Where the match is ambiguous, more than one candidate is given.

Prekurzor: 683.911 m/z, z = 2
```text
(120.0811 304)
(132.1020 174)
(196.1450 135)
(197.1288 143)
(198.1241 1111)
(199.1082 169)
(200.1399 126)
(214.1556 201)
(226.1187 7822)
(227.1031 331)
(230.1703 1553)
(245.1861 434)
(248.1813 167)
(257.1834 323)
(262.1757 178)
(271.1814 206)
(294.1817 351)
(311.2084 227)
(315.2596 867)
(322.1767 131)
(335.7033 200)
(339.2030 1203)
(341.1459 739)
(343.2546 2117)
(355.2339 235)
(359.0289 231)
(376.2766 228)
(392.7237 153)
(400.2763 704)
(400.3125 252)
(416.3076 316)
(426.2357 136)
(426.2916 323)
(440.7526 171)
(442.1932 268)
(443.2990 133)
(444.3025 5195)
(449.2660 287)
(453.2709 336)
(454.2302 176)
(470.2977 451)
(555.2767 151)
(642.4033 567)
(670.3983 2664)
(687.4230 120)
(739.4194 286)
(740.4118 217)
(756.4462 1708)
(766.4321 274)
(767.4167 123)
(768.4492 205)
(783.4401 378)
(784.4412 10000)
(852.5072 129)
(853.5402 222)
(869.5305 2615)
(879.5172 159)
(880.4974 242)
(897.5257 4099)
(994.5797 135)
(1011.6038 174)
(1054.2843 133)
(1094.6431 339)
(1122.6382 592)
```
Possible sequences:
1. (tmt)-ITPENLPQIL - 99%
Modified residues: a TMT 6/10/11-plex tag on the N-terminus
Molecular formula: C60[13C]4H108N13[15N]O18
Matched intensity: 87%
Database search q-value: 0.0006
From protein: Matrin-3 (MATR3, P43243)
Observed mass: 1365.807 Da
Cleavage: one end was not made by the enzyme
Order not shown by the fragments: P3-E4
Peaks accounted for: b(5) 784.4412, int(PQ) 226.1187, b(2) 444.3025, b(6) 897.5257, b(4) 670.3983, a(6) 869.5305, b(1) 343.2546, a(5) 756.4462, whole tag 230.1703, int(LPQ) 339.2030, int(PQ-CO) 198.1241, a(1) 315.2596, int(PEN) 341.1459, b(8) 1122.6382, a(4) 642.4033, y(4) 470.2977, y(2) 245.1861, a(8) 1094.6431, y(4)-NH3 453.2709, int(PE) 227.1031, b(2)-H2O 426.2916, a(2) 416.3076, b(5)-H2O 766.4321, int(TPEN) 442.1932, b(6)-NH3 880.4974, y(3)-H2O 355.2339, int(PENL) 454.2302, y(1) 132.1020, int(TP) 199.1082, b(6)-H2O 879.5172, b(7) 994.5797, b(5)-NH3 767.4167

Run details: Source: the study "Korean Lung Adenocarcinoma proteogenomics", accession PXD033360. Species of origin: Homo sapiens. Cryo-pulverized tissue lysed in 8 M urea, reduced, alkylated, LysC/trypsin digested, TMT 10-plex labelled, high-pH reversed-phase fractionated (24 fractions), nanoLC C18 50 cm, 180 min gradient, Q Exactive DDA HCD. Conditions of this sample: material: lung tissue; clinical group: never-smoker lung adenocarcinoma without EGFR or ALK alteration; extract: tryptic peptides, high-pH reversed-phase fraction, global proteome; fraction: 4. Protein cleavage by trypsin. The instrument in this experiment was Q Exactive; ions were fragmented by HCD.